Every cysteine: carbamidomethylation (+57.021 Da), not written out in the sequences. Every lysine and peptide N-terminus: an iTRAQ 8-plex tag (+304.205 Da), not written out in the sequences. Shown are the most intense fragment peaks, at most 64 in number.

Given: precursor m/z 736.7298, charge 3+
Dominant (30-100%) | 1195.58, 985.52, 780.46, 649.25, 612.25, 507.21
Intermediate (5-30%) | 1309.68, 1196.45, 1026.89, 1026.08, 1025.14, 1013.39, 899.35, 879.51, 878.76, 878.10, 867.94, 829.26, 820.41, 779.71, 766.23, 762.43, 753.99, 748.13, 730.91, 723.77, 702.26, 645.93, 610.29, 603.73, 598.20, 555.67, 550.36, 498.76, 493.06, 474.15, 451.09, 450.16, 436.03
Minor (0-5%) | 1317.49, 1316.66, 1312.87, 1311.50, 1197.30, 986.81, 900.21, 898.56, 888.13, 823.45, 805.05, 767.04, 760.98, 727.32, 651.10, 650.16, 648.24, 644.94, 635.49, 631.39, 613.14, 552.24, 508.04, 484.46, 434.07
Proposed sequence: ETNIHNPLPADLDWIR 99%
PTMs: only the fixed ones
Calculated monoisotopic mass: 2207.1642 Da
Mass error: +1.5 ppm
Cleavages seen: 9 of 15
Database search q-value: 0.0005
Precursor neutral mass: 2207.168 Da
Order not fixed by the main ion series: T2-N3, P9-D11, L12-D13, W14-R16
Explained peaks: 474.15 [y3], 702.26 [y5], 985.52 [y8], 493.06 [y8 2+], 1195.58 [y10], 598.20 [y10 2+], 1309.68 [y11], 723.77 [y12 2+], 780.46 [y13 2+], 434.07 [b1], 649.25 [b3], 762.43 [b4], 899.35 [b5], 450.16 [b5 2+], 1013.39 [b6], 555.67 [b7 2+], 612.25 [b8 2+], 753.99 [b11 2+], 867.94 [b13 2+], 507.21 [a2 or b6 2+], 603.73 [b8-NH3 2+ or b8-H2O 2+], 730.91 [precursor-H2O 3+], 650.16 [b3 isotope], 900.21 [b5 isotope], 1196.45 [y10 isotope]

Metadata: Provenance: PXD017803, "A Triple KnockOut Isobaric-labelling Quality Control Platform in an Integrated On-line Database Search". Sample from Saccharomyces cerevisiae. Yeast digests labelled with TMTpro following the SL-TMT protocol; analysed on Orbitrap Fusion/Fusion Lumos by real-time search SPS-MS3 or high-resolution MS2. The peptides come from proteins digested with trypsin. Fragmentation = CID. Expect fragment mass errors of up to 0.5 m/z.